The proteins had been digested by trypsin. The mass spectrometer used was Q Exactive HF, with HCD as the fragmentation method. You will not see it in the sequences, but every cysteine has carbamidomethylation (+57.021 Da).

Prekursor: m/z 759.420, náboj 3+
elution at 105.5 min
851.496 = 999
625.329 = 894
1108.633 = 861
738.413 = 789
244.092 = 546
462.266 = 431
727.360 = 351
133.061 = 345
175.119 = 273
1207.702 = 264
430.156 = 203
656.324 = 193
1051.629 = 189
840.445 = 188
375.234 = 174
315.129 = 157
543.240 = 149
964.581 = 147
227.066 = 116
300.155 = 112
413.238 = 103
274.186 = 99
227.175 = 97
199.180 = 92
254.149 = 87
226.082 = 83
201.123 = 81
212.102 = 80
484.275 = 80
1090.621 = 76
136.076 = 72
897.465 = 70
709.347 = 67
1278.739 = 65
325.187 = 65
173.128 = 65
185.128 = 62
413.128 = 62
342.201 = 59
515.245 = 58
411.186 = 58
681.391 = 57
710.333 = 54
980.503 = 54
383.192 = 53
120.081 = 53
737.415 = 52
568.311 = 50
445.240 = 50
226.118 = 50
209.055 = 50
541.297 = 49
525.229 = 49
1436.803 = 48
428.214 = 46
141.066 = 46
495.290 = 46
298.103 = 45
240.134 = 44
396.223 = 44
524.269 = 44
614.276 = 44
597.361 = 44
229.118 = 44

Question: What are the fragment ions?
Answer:
175.119 y1 +R
274.186 y2 +V
375.234 y3 +T
462.266 y4 +S
625.329 y5 +Y
738.413 y6 +L
851.496 y7 +L
964.581 y8 +I
1108.633 y10 +GS
1207.702 y11 +V
1278.739 y12 +A
1436.803 y14 +GT
244.092 b2 +DQ
315.129 b3 +A
430.156 b4 +D
543.240 b5 +L
656.324 b6 +L
727.360 b7 +A
840.445 b8 +L
897.465 b9 +G
445.240 y4-NH3
1090.621 y10-H2O
681.391 y13-H2O++
226.082 b2-H2O
227.066 b2-NH3
298.103 b3-NH3
413.128 b4-NH3
525.229 b5-H2O
709.347 b7-H2O
710.333 b7-NH3
980.503 b10-H2O
515.245 a5
173.128 internal SI-CO
185.128 internal LA
199.180 internal LL-CO
201.123 internal SI
227.175 internal LL
229.118 internal DL
300.155 internal ADL
342.201 internal DLL
413.238 internal ADLL
428.214 internal QADL
136.076 immonium Y

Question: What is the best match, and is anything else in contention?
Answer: {"DQADLLALGTAVGSILLYSTVR": "almost certain, 99%"}